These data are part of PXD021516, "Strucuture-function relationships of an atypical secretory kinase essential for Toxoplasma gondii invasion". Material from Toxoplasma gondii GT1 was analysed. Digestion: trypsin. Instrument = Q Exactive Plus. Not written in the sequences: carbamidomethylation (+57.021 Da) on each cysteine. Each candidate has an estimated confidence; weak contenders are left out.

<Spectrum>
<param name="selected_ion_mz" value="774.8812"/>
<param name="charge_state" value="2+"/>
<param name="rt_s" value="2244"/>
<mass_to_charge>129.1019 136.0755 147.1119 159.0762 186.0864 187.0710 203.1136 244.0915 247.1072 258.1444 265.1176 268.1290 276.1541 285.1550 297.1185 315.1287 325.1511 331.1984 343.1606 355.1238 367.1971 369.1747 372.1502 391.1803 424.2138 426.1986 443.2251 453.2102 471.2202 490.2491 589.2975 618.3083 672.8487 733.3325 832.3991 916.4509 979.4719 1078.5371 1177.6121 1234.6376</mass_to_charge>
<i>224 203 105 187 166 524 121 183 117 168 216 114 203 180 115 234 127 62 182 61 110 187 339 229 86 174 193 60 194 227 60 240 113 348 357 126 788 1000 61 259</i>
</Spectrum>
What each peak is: 147.1119 is y1, 276.1541 is y2, 391.1803 is y3, 490.2491 is y4, 618.3083 is y5, 733.3325 is y6, 832.3991 is y7, 979.4719 is y8, 1078.5371 is y9, 1177.6121 is y10, 1234.6376 is y11, 187.0710 is b2, 315.1287 is b3, 372.1502 is b4, 471.2202 is b5, 129.1019 is y1-H2O, 258.1444 is y2-H2O, 672.8487 is y12-H2O²⁺, 297.1185 is b3-H2O, 355.1238 is b4-NH3, 453.2102 is b5-H2O, 159.0762 is a2, 443.2251 is a5, 186.0864 is int QG, 244.0915 is int DQ, 285.1550 is int QGV, 343.1606 is int VDQ
Best hit: GEQGVVFVDQVDEK, firm
Elemental formula: C67H105N17O25
Error: +0.7 ppm
Share of listed intensity explained: 80%
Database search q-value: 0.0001
Protein: E1 ubiquitin-activating enzyme (TGGT1_290290, S7UQ93)
Protein positions: 362-375
Residues whose order the peaks leave open: G1-E2